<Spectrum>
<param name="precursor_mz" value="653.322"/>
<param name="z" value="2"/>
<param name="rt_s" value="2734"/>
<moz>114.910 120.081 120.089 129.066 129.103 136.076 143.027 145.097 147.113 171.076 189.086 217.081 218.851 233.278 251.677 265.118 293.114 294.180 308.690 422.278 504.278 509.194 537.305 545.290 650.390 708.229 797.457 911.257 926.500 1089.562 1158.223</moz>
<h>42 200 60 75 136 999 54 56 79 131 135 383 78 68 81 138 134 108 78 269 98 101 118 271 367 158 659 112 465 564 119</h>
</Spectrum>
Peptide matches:
* TDYEFLDKFK: 99%
Monoisotopic mass: 1304.6289 Da
Intensity explained: 81%
Bond coverage: 8 of 9
Organism: Homo sapiens
Order not fixed by the main ion series: T1-D2
Annotation:
imm(F)	120.081
y1-H2O+	129.103
imm(Y)	136.076
y1+	147.113
a2+	189.086
b2+	217.081
internal YE-CO	265.118
internal YE	293.114
y2+	294.180
y3+	422.278
b4+	509.194
y4+	537.305
y8++	545.290
y5+	650.390
y6+	797.457
y7+	926.500
y8+	1089.562

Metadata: The sample is from Homo sapiens. The method of fragmentation was HCD.